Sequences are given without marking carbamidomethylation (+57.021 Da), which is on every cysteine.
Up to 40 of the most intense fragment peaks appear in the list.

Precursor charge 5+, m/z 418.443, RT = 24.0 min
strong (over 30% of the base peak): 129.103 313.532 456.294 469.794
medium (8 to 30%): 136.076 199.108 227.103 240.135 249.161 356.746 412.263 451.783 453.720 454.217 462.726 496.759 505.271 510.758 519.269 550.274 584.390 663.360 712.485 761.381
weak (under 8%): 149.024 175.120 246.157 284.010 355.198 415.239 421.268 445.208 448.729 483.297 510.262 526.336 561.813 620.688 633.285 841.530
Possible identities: {"KTSDNSKYLLPEKKPLAR": 0.99}
Modifications: none; Molecular formula: C93H158N26O28; Matched intensity: 74%; Bonds covered: 11 of 17; Organism: Homo sapiens; Observed mass: 2087.179 Da; Residues the ladder does not order: K1-S6, P15-L16
Assigned peaks: 136.076 (immonium Y), 175.120 (y1), 199.108 (internal-PE-CO), 227.103 (internal-PE), 246.157 (y2), 313.532 (y8+++), 355.198 (internal-PEK), 356.746 (y6++), 412.263 (y7-H2O++), 421.268 (y7++), 445.208 (internal-DNSK), 453.720 (b8-H2O++), 454.217 (b8-NH3++), 456.294 (y4), 462.726 (b8++), 469.794 (y8++), 483.297 (internal-PEKK), 510.262 (b9-H2O++), 510.758 (b9-NH3++), 519.269 (b9++), 526.336 (y9++), 584.390 (y5), 633.285 (b6), 712.485 (y6), 761.381 (b7), 841.530 (y7)

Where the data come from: This one is from Homo sapiens. For digestion, trypsin was used. Tandem mass spectra were obtained by HCD.